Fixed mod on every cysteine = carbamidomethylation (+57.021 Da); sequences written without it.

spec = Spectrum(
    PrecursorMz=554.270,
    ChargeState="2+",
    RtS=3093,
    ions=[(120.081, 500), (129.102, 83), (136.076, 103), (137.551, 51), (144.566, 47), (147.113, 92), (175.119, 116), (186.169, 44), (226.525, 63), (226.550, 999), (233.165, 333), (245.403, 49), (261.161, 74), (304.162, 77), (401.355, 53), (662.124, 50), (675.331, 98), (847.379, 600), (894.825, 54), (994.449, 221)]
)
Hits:
1. LFGDELEER [very high]
Chemical formula: C48H74N12O18
Theoretical neutral mass: 1106.5244 Da
Backbone bonds with an ion: 5 of 8
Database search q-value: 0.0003
Fragment ions: 847.379 -> y7 | 120.081 -> imm F | 233.165 -> a2 | 994.449 -> y8 | 175.119 -> y1 | 675.331 -> b6 | 304.162 -> y2 | 261.161 -> b2

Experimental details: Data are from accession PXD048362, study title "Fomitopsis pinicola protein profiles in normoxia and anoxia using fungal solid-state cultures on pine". Material from Fomitopsis pinicola was analysed. The enzyme used for digestion was trypsin. MS/MS acquired on Orbitrap Exploris 480.